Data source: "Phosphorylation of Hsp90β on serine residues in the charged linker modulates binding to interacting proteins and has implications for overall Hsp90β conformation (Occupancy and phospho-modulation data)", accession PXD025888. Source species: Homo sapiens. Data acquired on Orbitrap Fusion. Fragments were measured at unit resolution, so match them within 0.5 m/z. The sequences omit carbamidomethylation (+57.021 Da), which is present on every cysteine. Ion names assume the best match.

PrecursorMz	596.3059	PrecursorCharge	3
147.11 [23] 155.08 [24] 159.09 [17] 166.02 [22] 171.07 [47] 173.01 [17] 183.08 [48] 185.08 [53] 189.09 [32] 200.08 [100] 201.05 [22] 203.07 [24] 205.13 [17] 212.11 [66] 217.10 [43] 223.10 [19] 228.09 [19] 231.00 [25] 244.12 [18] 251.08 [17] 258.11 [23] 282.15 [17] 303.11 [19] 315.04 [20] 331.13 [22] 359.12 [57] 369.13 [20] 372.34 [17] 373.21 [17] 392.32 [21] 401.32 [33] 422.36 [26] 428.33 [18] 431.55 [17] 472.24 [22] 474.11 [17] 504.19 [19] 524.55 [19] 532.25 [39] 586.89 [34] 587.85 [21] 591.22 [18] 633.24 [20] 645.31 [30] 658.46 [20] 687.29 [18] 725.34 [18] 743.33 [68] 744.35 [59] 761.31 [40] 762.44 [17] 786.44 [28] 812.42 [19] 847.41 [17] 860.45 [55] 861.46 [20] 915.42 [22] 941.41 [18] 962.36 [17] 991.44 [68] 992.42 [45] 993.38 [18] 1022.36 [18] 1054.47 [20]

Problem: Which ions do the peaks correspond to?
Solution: {"155.08": "y1", "212.11": "y2", "359.12": "y3", "422.36": "b4", "472.24": "y4", "532.25": "b5-H2O", "658.46": "b12(2+)", "687.29": "b6", "786.44": "y7", "915.42": "y8", "1054.47": "b10-H2O"}

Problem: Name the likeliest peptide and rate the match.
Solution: K(+8.01)AVDQHNAEAQDIFGK(+8.01), very strong, 99%

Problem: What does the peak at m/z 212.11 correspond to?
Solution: m/z 212.11 represents y2, namely the last 2 residues (GK), charge 1+.

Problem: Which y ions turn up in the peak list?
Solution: y1, y2, y3, y4, y7 and y8.